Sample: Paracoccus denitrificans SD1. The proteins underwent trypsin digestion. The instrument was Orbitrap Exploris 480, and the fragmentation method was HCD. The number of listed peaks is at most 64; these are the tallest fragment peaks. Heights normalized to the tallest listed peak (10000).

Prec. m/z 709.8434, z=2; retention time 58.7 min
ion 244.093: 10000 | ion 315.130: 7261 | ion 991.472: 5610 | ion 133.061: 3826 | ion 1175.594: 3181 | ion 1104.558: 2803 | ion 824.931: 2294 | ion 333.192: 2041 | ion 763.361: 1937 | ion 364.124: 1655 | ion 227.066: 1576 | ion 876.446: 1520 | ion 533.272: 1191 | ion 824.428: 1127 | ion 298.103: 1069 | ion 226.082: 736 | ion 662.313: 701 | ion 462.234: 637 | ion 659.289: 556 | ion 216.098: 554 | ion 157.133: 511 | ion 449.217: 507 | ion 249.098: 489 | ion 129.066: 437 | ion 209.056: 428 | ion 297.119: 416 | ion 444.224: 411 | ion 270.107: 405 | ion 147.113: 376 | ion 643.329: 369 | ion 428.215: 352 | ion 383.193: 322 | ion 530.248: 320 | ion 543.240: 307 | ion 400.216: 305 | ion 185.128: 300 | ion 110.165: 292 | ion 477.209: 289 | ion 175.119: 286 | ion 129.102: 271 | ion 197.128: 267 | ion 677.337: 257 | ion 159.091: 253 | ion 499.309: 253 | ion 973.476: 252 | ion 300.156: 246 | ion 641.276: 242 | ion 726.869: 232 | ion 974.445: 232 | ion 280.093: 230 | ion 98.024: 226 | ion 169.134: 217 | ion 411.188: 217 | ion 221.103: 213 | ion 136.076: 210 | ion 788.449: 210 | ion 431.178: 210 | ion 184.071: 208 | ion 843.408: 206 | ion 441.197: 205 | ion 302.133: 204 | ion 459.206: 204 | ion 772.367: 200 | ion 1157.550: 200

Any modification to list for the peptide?
No.

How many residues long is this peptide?
12 residues long.

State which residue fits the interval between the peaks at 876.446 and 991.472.
The two peaks differ by 115.026; this matches aspartate (D), residue mass 115.027.

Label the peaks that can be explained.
[(147.113, "y1 +K"), (333.192, "y2 +W"), (462.234, "y3 +E"), (533.272, "y4 +A"), (662.313, "y5 +E"), (763.361, "y6 +T"), (876.446, "y7 +L"), (991.472, "y8 +D"), (1104.558, "y9 +I"), (1175.594, "y10 +A"), (244.093, "b2 +DQ"), (315.130, "b3 +A"), (428.215, "b4 +I"), (543.240, "b5 +D"), (129.102, "y1-H2O"), (444.224, "y3-H2O"), (974.445, "y8-NH3"), (643.329, "y11-H2O++"), (226.082, "b2-H2O"), (227.066, "b2-NH3"), (297.119, "b3-H2O"), (298.103, "b3-NH3"), (411.188, "b4-NH3"), (216.098, "a2"), (400.216, "a4"), (157.133, "AI-CO internal"), (185.128, "AI internal"), (300.156, "AID internal"), (302.133, "TEA internal"), (431.178, "TEAE internal"), (459.206, "DLTE internal"), (159.091, "immonium W")]

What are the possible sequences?
DQAIDLTEAEWK
Probability correct: 99%

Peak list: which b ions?
b2, b3, b4 and b5.